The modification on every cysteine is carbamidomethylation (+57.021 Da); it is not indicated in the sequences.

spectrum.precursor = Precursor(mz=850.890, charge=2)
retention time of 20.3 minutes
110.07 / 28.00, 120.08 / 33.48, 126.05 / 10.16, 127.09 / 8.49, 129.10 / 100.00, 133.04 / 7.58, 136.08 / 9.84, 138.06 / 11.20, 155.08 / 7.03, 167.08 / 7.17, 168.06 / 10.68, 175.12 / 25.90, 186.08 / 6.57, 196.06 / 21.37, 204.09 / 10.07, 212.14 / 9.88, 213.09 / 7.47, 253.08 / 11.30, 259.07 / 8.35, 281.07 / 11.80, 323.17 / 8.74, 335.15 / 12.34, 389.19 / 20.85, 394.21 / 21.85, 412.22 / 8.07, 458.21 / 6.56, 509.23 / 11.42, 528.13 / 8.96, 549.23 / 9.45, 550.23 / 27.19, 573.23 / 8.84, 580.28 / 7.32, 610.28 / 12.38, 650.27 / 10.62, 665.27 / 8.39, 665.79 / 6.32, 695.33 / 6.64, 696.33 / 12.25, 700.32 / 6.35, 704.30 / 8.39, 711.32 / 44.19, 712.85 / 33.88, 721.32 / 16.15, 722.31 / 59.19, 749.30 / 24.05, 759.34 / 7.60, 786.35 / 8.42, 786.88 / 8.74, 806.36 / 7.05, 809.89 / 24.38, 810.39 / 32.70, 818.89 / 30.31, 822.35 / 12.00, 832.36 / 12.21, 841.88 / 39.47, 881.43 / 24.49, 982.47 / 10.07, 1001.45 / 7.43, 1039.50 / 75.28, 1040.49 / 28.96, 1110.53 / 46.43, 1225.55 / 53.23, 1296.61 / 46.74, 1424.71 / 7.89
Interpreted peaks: [(175.12, "y1 +R"), (335.15, "y2 +C"), (610.28, "y4 +FQ"), (711.32, "y5 +T"), (810.39, "y6 +V"), (881.43, "y7 +A"), (982.47, "y8 +T"), (1039.50, "y9 +G"), (1110.53, "y10 +A"), (1225.55, "y11 +D"), (1296.61, "y12 +A"), (1424.71, "y13 +K"), (712.85, "y13++"), (786.35, "y14++ +M(ox)"), (213.09, "b2-CH4SO"), (259.07, "b2-H2O"), (412.22, "b4-CH4SO"), (458.21, "b4-H2O"), (573.23, "b5-H2O"), (818.89, "precursor-CH4SO++"), (841.88, "precursor-H2O++"), (120.08, "F immonium"), (133.04, "C(cam) immonium")]
Candidate sequences:
1) EM(ox)KADAGTAVTFQCR	very high, 99%
Mods: oxidation on M2 | Theoretical neutral mass: 1699.7658 Da | Explained intensity: 47% | Bond coverage: 13 of 14 | Protein: Cartilage intermediate layer protein 2 (CILP2, Q8IUL8) | Location: 1091-1105 | Order not shown by the fragments: F12-Q13

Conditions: The sample comes from Homo sapiens. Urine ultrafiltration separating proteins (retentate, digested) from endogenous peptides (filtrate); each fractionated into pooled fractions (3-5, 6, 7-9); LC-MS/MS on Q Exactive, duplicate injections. Experimental condition: material: urine; clinical group: healthy; extract: protein fraction (ultrafiltration retentate, digested); fraction: fraction 6; method: LC-MS/MS, Q Exactive. Fragmentation = HCD.